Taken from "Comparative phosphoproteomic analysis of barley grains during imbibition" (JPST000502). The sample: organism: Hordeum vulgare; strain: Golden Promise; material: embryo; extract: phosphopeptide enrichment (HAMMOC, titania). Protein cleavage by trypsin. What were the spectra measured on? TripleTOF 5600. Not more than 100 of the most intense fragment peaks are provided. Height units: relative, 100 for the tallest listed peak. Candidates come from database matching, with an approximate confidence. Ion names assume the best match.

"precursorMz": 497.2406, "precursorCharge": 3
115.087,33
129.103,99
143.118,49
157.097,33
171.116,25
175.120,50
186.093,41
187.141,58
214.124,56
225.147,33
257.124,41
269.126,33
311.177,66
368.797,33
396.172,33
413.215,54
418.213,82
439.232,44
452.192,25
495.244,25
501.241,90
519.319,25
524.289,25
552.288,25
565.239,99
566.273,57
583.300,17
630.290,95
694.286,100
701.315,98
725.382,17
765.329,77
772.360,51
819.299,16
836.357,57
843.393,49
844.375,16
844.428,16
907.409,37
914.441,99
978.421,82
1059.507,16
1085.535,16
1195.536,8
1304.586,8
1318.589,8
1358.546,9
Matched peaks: 129.103 is a2, 157.097 is b2, 175.120 is y1, 257.124 is ANA internal, 413.215 is b5, 501.241 is y4-CH4SO, 565.239 is y4, 694.286 is y5, 725.382 is b9, 765.329 is y6, 772.360 is y7-CH4SO, 836.357 is y7, 843.393 is y8-CH4SO, 907.409 is y8, 978.421 is y9, 1059.507 is y10-H2O
Best match: GVANAVAAAAEM[Oxidation]NER
Confidence: confident, 99%
Modified residues: oxidation on M12 | Monoisotopic mass: 1488.6991 Da | Error: +0.6 ppm | Intensity explained: 45% | Bond coverage: 9 of 14 | Measured neutral mass: 1488.700 Da | Residues the ladder does not order: G1-V2, A3-A5, M12-E14